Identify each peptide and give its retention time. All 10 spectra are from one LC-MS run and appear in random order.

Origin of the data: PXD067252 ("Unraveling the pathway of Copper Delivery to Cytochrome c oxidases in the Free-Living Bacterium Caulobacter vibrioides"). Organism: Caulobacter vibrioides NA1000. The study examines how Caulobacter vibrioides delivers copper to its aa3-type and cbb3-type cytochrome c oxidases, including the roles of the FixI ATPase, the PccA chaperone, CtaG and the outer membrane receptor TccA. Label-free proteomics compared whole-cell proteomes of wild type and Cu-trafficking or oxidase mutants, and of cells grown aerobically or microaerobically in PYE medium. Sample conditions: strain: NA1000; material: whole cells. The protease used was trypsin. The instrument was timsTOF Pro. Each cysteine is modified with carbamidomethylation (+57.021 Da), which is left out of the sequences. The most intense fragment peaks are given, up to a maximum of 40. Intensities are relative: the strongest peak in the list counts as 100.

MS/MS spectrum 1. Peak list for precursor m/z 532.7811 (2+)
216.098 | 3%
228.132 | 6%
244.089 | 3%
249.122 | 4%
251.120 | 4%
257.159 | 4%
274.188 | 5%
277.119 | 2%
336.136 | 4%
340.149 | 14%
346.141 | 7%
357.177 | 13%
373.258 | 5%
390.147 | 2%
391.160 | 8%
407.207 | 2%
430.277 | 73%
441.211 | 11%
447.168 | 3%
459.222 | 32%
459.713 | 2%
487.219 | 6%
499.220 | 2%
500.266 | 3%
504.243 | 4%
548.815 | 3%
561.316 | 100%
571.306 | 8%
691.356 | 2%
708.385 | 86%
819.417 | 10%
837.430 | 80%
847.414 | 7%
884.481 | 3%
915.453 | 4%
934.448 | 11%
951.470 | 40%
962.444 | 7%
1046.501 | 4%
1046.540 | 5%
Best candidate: LNEFMGVVR [secure]
Fragment ions:
216.098 | 3% none
228.132 | 6% b2
244.089 | 3% none
249.122 | 4% int. EF-CO
251.120 | 4% none
257.159 | 4% y2-NH3
274.188 | 5% y2
277.119 | 2% int. EF
336.136 | 4% int. FMG
340.149 | 14% b3-NH3
346.141 | 7% none
357.177 | 13% b3
373.258 | 5% y3
390.147 | 2% none
391.160 | 8% int. NEF
407.207 | 2% none
430.277 | 73% y4
441.211 | 11% none
447.168 | 3% none
459.222 | 32% none
459.713 | 2% none
487.219 | 6% b4-NH3
499.220 | 2% none
500.266 | 3% none
504.243 | 4% b4
548.815 | 3% none
561.316 | 100% y5
571.306 | 8% none
691.356 | 2% y6-NH3
708.385 | 86% y6
819.417 | 10% y7-H2O
837.430 | 80% y7
847.414 | 7% none
884.481 | 3% none
915.453 | 4% none
934.448 | 11% y8-NH3
951.470 | 40% y8
962.444 | 7% none
1046.501 | 4% none
1046.540 | 5% none
Eluted at 34.9 min

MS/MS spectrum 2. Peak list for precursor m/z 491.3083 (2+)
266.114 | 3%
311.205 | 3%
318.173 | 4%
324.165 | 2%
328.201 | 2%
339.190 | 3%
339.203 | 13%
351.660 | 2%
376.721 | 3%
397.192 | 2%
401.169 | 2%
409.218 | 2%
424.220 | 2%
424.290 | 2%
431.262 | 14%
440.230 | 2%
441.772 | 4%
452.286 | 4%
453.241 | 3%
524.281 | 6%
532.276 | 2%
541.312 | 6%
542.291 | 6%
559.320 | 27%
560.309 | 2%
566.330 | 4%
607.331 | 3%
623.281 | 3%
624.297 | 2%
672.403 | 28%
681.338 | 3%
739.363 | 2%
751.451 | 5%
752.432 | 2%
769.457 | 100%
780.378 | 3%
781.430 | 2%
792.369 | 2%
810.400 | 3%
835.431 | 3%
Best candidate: VLPIQINGK [secure]
Fragment ions:
266.114 | 3% none
311.205 | 3% none
318.173 | 4% y3
324.165 | 2% none
328.201 | 2% none
339.190 | 3% none
339.203 | 13% int. PIQ
351.660 | 2% none
376.721 | 3% y7-NH3(2+)
397.192 | 2% none
401.169 | 2% none
409.218 | 2% none
424.220 | 2% none
424.290 | 2% none
431.262 | 14% y4
440.230 | 2% none
441.772 | 4% y8(2+)
452.286 | 4% int. LPIQ
453.241 | 3% none
524.281 | 6% none
532.276 | 2% none
541.312 | 6% none
542.291 | 6% y5-NH3
559.320 | 27% y5
560.309 | 2% none
566.330 | 4% int. PIQIN
607.331 | 3% none
623.281 | 3% none
624.297 | 2% none
672.403 | 28% y6
681.338 | 3% none
739.363 | 2% none
751.451 | 5% none
752.432 | 2% y7-NH3
769.457 | 100% y7
780.378 | 3% none
781.430 | 2% none
792.369 | 2% none
810.400 | 3% none
835.431 | 3% none
Eluted at 33.2 min

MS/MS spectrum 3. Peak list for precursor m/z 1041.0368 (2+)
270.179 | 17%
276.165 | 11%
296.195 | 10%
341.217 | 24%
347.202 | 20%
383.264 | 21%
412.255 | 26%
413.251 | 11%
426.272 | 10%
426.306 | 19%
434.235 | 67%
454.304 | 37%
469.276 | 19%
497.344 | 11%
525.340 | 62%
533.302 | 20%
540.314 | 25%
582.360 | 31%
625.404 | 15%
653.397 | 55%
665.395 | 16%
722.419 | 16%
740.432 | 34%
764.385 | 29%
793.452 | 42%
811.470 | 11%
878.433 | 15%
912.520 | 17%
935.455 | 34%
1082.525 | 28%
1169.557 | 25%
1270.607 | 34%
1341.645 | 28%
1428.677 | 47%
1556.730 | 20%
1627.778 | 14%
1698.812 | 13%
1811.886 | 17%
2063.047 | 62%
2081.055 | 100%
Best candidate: GLVIAAGASATSFGNSGSVSATR [secure]
Fragment ions:
270.179 | 17% b3
276.165 | 11% y2
296.195 | 10% none
341.217 | 24% none
347.202 | 20% y3
383.264 | 21% b4
412.255 | 26% none
413.251 | 11% none
426.272 | 10% none
426.306 | 19% a5
434.235 | 67% y4
454.304 | 37% b5
469.276 | 19% none
497.344 | 11% a6
525.340 | 62% b6
533.302 | 20% y5
540.314 | 25% none
582.360 | 31% b7
625.404 | 15% a8
653.397 | 55% b8
665.395 | 16% none
722.419 | 16% b9-H2O
740.432 | 34% b9
764.385 | 29% y8
793.452 | 42% b10-H2O
811.470 | 11% b10
878.433 | 15% y9
912.520 | 17% b11
935.455 | 34% y10
1082.525 | 28% y11
1169.557 | 25% y12
1270.607 | 34% y13
1341.645 | 28% y14
1428.677 | 47% y15
1556.730 | 20% y17
1627.778 | 14% y18
1698.812 | 13% y19
1811.886 | 17% y20
2063.047 | 62% none
2081.055 | 100% precursor
Eluted at 36.2 min

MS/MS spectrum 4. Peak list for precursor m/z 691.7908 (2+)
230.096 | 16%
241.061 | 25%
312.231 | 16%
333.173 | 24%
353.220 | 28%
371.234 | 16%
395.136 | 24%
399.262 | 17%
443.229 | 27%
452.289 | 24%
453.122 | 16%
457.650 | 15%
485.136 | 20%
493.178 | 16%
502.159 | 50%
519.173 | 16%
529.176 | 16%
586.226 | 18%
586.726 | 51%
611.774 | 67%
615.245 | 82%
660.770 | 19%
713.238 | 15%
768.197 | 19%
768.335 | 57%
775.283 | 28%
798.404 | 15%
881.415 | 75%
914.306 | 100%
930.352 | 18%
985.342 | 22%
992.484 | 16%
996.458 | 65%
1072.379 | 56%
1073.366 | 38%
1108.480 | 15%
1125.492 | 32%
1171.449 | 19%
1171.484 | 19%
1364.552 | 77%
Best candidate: CPEDLCFQGEK [secure]
Fragment ions:
230.096 | 16% a2
241.061 | 25% none
312.231 | 16% none
333.173 | 24% y3
353.220 | 28% none
371.234 | 16% none
395.136 | 24% none
399.262 | 17% none
443.229 | 27% y4-H2O
452.289 | 24% none
453.122 | 16% none
457.650 | 15% none
485.136 | 20% none
493.178 | 16% none
502.159 | 50% b4
519.173 | 16% none
529.176 | 16% none
586.226 | 18% none
586.726 | 51% none
611.774 | 67% y10(2+)
615.245 | 82% b5
660.770 | 19% none
713.238 | 15% none
768.197 | 19% none
768.335 | 57% y6
775.283 | 28% b6
798.404 | 15% none
881.415 | 75% y7
914.306 | 100% none
930.352 | 18% none
985.342 | 22% none
992.484 | 16% none
996.458 | 65% y8
1072.379 | 56% none
1073.366 | 38% none
1108.480 | 15% y9-NH3
1125.492 | 32% y9
1171.449 | 19% none
1171.484 | 19% none
1364.552 | 77% none
Eluted at 26.9 min

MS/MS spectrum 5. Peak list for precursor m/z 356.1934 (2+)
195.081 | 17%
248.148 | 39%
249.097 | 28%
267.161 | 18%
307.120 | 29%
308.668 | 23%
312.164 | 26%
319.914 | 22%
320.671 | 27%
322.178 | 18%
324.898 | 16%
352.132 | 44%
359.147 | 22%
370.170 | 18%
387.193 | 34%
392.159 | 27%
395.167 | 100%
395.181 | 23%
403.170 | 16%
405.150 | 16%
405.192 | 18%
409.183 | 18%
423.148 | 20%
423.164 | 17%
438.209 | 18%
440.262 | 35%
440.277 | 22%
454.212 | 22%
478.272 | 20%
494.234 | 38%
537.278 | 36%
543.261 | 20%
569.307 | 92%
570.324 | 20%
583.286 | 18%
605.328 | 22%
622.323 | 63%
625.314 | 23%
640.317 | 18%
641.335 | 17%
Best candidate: AAEHGVK [probable]
Fragment ions:
195.081 | 17% none
248.148 | 39% none
249.097 | 28% none
267.161 | 18% none
307.120 | 29% none
308.668 | 23% none
312.164 | 26% y6-NH3(2+)
319.914 | 22% none
320.671 | 27% y6(2+)
322.178 | 18% none
324.898 | 16% none
352.132 | 44% none
359.147 | 22% none
370.170 | 18% none
387.193 | 34% none
392.159 | 27% none
395.167 | 100% int. AEHG
395.181 | 23% none
403.170 | 16% none
405.150 | 16% none
405.192 | 18% none
409.183 | 18% b4
423.148 | 20% none
423.164 | 17% none
438.209 | 18% none
440.262 | 35% y4
440.277 | 22% none
454.212 | 22% none
478.272 | 20% none
494.234 | 38% none
537.278 | 36% none
543.261 | 20% none
569.307 | 92% y5
570.324 | 20% none
583.286 | 18% none
605.328 | 22% none
622.323 | 63% y6-H2O
625.314 | 23% none
640.317 | 18% none
641.335 | 17% none
Eluted at 0.8 min

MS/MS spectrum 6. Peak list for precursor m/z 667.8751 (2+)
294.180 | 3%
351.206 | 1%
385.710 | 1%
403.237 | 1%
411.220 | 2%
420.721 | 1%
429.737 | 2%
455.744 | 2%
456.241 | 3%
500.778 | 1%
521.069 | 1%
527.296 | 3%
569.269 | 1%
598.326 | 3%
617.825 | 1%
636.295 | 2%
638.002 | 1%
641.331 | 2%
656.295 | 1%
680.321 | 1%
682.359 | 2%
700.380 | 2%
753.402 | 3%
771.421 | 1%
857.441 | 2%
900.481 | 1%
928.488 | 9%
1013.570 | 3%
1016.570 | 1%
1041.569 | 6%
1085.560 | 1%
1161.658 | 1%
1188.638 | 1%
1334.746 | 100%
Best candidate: RDAALATASALFK [secure]
Fragment ions:
294.180 | 3% y2
351.206 | 1% none
385.710 | 1% b8(2+)
403.237 | 1% none
411.220 | 2% none
420.721 | 1% b9-NH3(2+)
429.737 | 2% none
455.744 | 2% b10-H2O(2+)
456.241 | 3% b10-NH3(2+)
500.778 | 1% none
521.069 | 1% none
527.296 | 3% b5
569.269 | 1% none
598.326 | 3% b6
617.825 | 1% none
636.295 | 2% none
638.002 | 1% none
641.331 | 2% none
656.295 | 1% none
680.321 | 1% none
682.359 | 2% b7-NH3
700.380 | 2% none
753.402 | 3% b8-NH3
771.421 | 1% none
857.441 | 2% b9
900.481 | 1% none
928.488 | 9% b10
1013.570 | 3% a11
1016.570 | 1% none
1041.569 | 6% b11
1085.560 | 1% none
1161.658 | 1% none
1188.638 | 1% b12
1334.746 | 100% precursor
Eluted at 35.7 min

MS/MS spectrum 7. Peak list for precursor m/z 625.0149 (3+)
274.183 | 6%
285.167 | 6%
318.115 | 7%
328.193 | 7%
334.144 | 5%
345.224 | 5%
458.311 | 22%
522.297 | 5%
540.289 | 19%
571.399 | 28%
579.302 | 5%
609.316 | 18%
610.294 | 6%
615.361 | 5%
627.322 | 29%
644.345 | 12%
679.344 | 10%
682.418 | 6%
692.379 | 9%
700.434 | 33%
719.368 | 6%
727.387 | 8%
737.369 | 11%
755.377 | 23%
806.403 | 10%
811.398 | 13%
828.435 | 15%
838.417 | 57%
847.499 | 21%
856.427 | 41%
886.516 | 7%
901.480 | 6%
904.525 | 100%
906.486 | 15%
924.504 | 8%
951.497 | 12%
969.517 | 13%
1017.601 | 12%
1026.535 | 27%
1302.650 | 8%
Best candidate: RQPTGSQTLGFELLAVR [secure]
Fragment ions:
274.183 | 6% y2
285.167 | 6% b2
318.115 | 7% none
328.193 | 7% y3-NH3
334.144 | 5% none
345.224 | 5% y3
458.311 | 22% y4
522.297 | 5% none
540.289 | 19% b5
571.399 | 28% y5
579.302 | 5% none
609.316 | 18% b6-H2O
610.294 | 6% b6-NH3
615.361 | 5% none
627.322 | 29% b6
644.345 | 12% none
679.344 | 10% none
682.418 | 6% y6-H2O
692.379 | 9% none
700.434 | 33% y6
719.368 | 6% none
727.387 | 8% a7
737.369 | 11% b7-H2O
755.377 | 23% b7
806.403 | 10% none
811.398 | 13% none
828.435 | 15% a8
838.417 | 57% b8-H2O
847.499 | 21% y7
856.427 | 41% b8
886.516 | 7% y8-H2O
901.480 | 6% none
904.525 | 100% y8
906.486 | 15% none
924.504 | 8% none
951.497 | 12% b9-H2O
969.517 | 13% b9
1017.601 | 12% y9
1026.535 | 27% b10
1302.650 | 8% b12
Eluted at 40.0 min

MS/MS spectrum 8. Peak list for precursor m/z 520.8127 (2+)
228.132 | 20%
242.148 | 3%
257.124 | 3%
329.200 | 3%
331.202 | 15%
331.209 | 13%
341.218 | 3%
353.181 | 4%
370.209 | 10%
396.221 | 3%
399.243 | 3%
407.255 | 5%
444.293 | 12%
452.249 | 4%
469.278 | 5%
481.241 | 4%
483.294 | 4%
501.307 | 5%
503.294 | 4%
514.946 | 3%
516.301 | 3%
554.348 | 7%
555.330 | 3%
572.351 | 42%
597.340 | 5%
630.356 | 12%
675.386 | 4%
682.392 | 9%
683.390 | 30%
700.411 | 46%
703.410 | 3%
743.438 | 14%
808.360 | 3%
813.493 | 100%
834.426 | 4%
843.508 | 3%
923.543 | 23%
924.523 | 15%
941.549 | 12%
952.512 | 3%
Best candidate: VQLQQIVGR [secure]
Fragment ions:
228.132 | 20% b2
242.148 | 3% int. QL
257.124 | 3% int. QQ
329.200 | 3% none
331.202 | 15% none
331.209 | 13% y3
341.218 | 3% b3
353.181 | 4% none
370.209 | 10% int. QLQ
396.221 | 3% none
399.243 | 3% none
407.255 | 5% y7(2+)
444.293 | 12% y4
452.249 | 4% b4-NH3
469.278 | 5% b4
481.241 | 4% none
483.294 | 4% int. LQQI
501.307 | 5% none
503.294 | 4% none
514.946 | 3% none
516.301 | 3% none
554.348 | 7% none
555.330 | 3% y5-NH3
572.351 | 42% y5
597.340 | 5% b5
630.356 | 12% none
675.386 | 4% none
682.392 | 9% none
683.390 | 30% y6-NH3
700.411 | 46% y6
703.410 | 3% none
743.438 | 14% none
808.360 | 3% none
813.493 | 100% y7
834.426 | 4% none
843.508 | 3% none
923.543 | 23% none
924.523 | 15% y8-NH3
941.549 | 12% y8
952.512 | 3% none
Eluted at 31.4 min

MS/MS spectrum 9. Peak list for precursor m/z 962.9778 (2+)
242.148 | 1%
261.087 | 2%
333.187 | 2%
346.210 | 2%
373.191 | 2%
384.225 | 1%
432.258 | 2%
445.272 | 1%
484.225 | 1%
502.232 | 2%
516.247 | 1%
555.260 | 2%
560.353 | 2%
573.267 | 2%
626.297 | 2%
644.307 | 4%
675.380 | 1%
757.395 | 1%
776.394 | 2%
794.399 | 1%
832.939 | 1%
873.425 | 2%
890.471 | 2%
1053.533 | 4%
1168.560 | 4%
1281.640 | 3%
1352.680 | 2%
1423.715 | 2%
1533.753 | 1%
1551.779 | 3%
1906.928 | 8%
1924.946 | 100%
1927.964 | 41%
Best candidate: EMLQAAIDYSQDKVTGR [secure]
Fragment ions:
242.148 | 1% none
261.087 | 2% b2
333.187 | 2% y3
346.210 | 2% none
373.191 | 2% int. MLQ
384.225 | 1% int. LQAA
432.258 | 2% y4
445.272 | 1% none
484.225 | 1% b4-H2O
502.232 | 2% b4
516.247 | 1% none
555.260 | 2% b5-H2O
560.353 | 2% y5
573.267 | 2% b5
626.297 | 2% b6-H2O
644.307 | 4% b6
675.380 | 1% y6
757.395 | 1% b7
776.394 | 2% y14(2+)
794.399 | 1% none
832.939 | 1% y15(2+)
873.425 | 2% none
890.471 | 2% y8
1053.533 | 4% y9
1168.560 | 4% y10
1281.640 | 3% y11
1352.680 | 2% y12
1423.715 | 2% y13
1533.753 | 1% y14-H2O
1551.779 | 3% y14
1906.928 | 8% none
1924.946 | 100% precursor
1927.964 | 41% none
Eluted at 34.9 min

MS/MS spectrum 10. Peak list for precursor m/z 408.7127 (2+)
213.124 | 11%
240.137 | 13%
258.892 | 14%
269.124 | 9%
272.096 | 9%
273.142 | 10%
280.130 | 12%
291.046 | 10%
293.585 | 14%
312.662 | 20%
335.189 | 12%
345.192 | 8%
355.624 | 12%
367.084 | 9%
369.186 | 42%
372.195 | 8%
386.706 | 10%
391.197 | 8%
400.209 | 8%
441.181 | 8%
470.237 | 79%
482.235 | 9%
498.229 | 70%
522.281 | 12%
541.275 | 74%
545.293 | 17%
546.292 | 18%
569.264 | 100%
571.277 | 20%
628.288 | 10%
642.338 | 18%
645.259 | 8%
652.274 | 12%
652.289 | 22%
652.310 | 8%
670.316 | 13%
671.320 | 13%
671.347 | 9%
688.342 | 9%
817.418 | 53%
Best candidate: RDPEATK [secure]
Fragment ions:
213.124 | 11% none
240.137 | 13% none
258.892 | 14% none
269.124 | 9% none
272.096 | 9% none
273.142 | 10% none
280.130 | 12% none
291.046 | 10% none
293.585 | 14% none
312.662 | 20% none
335.189 | 12% none
345.192 | 8% none
355.624 | 12% none
367.084 | 9% none
369.186 | 42% b3
372.195 | 8% none
386.706 | 10% none
391.197 | 8% none
400.209 | 8% none
441.181 | 8% none
470.237 | 79% a4
482.235 | 9% none
498.229 | 70% b4
522.281 | 12% none
541.275 | 74% a5
545.293 | 17% y5
546.292 | 18% none
569.264 | 100% b5
571.277 | 20% none
628.288 | 10% none
642.338 | 18% none
645.259 | 8% none
652.274 | 12% none
652.289 | 22% none
652.310 | 8% b6-H2O
670.316 | 13% b6
671.320 | 13% none
671.347 | 9% none
688.342 | 9% none
817.418 | 53% none
Eluted at 3.7 min